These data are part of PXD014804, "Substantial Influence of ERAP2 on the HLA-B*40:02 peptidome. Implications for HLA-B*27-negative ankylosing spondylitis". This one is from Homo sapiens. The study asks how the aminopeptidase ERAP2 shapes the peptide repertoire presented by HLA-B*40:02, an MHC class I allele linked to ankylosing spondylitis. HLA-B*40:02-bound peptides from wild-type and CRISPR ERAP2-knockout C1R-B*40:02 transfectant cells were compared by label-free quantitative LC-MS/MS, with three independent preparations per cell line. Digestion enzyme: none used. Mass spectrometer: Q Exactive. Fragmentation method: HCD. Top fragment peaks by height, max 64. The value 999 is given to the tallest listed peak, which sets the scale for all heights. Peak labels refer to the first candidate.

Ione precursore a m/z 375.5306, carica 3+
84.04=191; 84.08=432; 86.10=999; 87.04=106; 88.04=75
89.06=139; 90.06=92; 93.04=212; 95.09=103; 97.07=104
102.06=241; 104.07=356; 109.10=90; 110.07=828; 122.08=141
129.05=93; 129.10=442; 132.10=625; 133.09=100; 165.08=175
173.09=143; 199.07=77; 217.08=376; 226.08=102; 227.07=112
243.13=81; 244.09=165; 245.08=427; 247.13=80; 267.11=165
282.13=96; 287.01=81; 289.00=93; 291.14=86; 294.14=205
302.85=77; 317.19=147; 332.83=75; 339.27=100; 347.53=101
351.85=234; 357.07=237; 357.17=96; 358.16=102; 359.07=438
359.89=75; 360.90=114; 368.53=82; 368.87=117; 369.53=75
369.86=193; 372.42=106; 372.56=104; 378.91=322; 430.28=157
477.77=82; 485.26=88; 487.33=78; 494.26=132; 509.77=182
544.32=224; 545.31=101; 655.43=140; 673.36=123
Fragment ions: 84.04 immonium E-H2O | 84.08 immonium K-NH3 | 86.10 immonium L/I | 90.06 y1 | 102.06 immonium E | 110.07 immonium H | 267.11 b2 | 282.13 b5-H2O^2 | 291.14 b5^2 | 317.19 y3 | 369.53 p-H2O^3 | 369.86 p-NH3^3 | 430.28 y4 | 485.26 y9-H2O^2 | 494.26 y9^2 | 544.32 y5 | 673.36 y6
Peptide: HEGKENIRAA
ID confidence: firm
Formula: C46H77N17O16
Precursor mass error: -3.1 ppm
Explained intensity: 36%
Cleavages seen: 7 of 9
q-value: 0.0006
Source protein: Cytosol aminopeptidase (LAP3, P28838)
Order not shown by the fragments: G3-K4, R8-A9